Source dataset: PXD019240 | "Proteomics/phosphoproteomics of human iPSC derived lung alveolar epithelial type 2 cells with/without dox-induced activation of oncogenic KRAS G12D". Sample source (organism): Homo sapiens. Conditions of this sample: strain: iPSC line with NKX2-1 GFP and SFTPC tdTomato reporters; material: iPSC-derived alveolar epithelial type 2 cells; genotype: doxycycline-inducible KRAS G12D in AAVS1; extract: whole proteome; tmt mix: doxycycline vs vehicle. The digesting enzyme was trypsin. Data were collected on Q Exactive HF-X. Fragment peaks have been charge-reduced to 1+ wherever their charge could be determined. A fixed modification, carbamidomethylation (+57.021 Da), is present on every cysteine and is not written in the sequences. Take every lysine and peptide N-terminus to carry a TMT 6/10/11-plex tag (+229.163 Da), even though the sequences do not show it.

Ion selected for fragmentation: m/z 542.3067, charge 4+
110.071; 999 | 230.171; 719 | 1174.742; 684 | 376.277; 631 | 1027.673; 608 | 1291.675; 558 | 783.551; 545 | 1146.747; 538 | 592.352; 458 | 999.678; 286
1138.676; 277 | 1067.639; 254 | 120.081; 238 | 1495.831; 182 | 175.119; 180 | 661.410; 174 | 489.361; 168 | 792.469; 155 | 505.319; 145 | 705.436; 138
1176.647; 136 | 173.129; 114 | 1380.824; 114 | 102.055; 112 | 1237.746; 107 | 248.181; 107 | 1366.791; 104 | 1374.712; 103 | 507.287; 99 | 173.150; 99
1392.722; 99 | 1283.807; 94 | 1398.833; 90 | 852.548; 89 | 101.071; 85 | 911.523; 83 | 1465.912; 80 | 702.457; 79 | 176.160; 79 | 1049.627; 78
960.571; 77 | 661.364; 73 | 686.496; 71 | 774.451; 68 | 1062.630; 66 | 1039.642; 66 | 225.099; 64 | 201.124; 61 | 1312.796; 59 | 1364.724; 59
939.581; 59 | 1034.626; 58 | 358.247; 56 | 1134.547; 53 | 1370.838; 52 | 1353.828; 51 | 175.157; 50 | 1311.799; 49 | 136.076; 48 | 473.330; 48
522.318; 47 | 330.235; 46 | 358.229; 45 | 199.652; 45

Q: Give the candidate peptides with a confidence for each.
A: {"VKCNTDDTIGDLK": "almost certain"}

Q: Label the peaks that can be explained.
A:
376.277,y1
489.361,y2
661.410,y4
686.496,b2
960.571,b4
1176.647,b6
1291.675,b7
1392.722,b8
1374.712,b8-H2O
1364.724,a8
230.171,whole tag

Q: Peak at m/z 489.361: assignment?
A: m/z 489.361: y2, the last 2 residues (LK), charge 1+.